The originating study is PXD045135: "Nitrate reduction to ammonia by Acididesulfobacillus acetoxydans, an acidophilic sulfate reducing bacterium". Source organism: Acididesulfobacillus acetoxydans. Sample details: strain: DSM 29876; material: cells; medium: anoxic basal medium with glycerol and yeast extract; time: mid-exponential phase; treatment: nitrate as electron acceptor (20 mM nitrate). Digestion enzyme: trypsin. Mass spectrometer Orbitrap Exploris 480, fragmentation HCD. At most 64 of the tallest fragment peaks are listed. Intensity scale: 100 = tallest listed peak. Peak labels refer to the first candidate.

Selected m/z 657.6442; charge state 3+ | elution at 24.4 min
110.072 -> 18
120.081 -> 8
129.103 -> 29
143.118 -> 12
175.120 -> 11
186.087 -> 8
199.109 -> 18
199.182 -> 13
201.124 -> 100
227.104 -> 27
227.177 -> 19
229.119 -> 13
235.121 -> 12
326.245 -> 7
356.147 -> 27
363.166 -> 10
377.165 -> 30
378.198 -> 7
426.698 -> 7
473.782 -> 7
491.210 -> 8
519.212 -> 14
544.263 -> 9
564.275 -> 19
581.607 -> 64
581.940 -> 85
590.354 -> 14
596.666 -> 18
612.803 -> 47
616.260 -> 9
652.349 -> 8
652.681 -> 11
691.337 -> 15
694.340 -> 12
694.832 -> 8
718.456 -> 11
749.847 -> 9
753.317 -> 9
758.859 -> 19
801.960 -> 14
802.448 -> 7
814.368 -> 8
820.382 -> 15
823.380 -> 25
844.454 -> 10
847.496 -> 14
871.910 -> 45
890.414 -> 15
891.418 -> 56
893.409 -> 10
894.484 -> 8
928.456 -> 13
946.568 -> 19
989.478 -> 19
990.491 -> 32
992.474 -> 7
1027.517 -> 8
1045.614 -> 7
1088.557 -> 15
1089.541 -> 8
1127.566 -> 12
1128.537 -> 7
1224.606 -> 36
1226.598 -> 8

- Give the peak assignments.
  110.07: Imm-H; 120.08: Imm-F; 175.12: y1+; 199.11: internal-PE-CO; 201.12: a2+; 227.10: internal-PE; 229.12: b2+; 235.12: internal-PH; 356.15: internal-PEE; 519.21: internal-PEEY; 544.26: y4+; 564.28: y9++; 581.61: y14+++; 581.94: y14+++ 13C; 612.80: y10++; 691.34: y5+; 694.34: y11++; 749.85: y12-H2O++; 758.86: y12++; 814.37: y13-H2O++; 820.38: y6+; 823.38: y13++; 871.91: y14++; 891.42: y7+; 928.46: y15++; 990.49: y8+; 1127.57: y9+; 1224.61: y10+

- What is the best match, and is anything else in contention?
  DLPEEYPHVAEFHTMR
Match probability: 99%